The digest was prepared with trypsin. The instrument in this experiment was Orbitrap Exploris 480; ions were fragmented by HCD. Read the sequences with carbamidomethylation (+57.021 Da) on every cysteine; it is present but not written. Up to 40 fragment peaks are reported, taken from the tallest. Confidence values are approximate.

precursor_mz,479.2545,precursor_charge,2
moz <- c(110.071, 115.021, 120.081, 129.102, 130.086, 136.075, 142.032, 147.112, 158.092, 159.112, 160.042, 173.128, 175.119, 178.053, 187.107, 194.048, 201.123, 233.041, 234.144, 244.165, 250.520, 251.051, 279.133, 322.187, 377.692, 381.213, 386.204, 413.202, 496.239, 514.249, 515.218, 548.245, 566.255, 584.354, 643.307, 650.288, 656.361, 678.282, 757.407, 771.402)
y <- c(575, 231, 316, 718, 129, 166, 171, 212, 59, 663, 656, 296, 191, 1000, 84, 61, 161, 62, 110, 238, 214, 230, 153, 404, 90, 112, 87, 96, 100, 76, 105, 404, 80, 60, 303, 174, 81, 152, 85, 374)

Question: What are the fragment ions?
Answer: 147.112 (y1), 234.144 (y2), 381.213 (y3), 496.239 (y4), 643.307 (y5), 771.402 (y6), 386.204 (y6^2+), 187.107 (b2), 129.102 (y1-H2O), 130.086 (y1-NH3), 377.692 (y6-NH3^2+), 159.112 (a2), 120.081 (immonium F)

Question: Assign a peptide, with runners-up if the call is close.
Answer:
  SVKFDFSK (0.99)

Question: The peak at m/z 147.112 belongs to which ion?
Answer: m/z 147.112 = y1; the last residue (K), charge 1+.

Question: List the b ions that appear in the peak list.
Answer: b2.

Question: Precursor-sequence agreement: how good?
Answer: m/z (calc) = 479.2556; error = -2.4 ppm.

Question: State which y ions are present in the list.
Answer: y1, y2, y3, y4, y5 and y6.